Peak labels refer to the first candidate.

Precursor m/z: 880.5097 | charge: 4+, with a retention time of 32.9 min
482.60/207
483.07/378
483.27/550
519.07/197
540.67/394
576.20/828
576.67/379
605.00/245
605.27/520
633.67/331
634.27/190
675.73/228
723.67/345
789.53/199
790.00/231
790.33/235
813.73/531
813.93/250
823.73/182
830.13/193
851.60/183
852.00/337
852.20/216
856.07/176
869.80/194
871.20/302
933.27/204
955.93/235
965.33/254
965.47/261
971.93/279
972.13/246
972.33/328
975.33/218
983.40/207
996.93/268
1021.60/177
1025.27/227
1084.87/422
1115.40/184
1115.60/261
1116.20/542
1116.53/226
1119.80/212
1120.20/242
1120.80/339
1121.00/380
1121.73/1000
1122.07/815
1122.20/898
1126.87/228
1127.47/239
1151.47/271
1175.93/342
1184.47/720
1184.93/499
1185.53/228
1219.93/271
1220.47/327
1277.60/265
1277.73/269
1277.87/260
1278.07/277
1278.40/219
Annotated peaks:
605.27 y3
1121.00 y12^2
1184.93 y13^2
1220.47 y14^2
813.93 y14^3
1278.07 y15^2
965.47 b3
483.27 b3^2
1127.47 b12^2
972.33 b15^3
Top candidate: (+304.21)-K(+304.21)LN(+0.98)DAQAPK(+304.21)EEDNN(+0.98)K(+304.21)PGK(+304.21)
Chance of being right: 0.60
Competing matches: (+304.21)-K(+304.21)LN(+0.98)DAQAPK(+304.21)EEDN(+0.98)NK(+304.21)PGK(+304.21), 0.20; (+304.21)-K(+304.21)LNDAQAPK(+304.21)EEDN(+0.98)N(+0.98)K(+304.21)PGK(+304.21), 0.05
Source protein: Immunoglobulin G-binding protein A (spa, P38507) | Protein's organism: Staphylococcus aureus | Precursor neutral mass: 3518.010 Da

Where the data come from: Sampled organism(s): Homo sapiens. Conditions of this sample: material: pluripotent stem cell chromatin; extract: anti-PCGF3+5 chromatin immunoprecipitation (RIME). Proteolysis: trypsin. Fragment spectra were generated by CID and measured on Orbitrap Fusion Lumos. The fragment scans are low resolution (about ±0.5 m/z).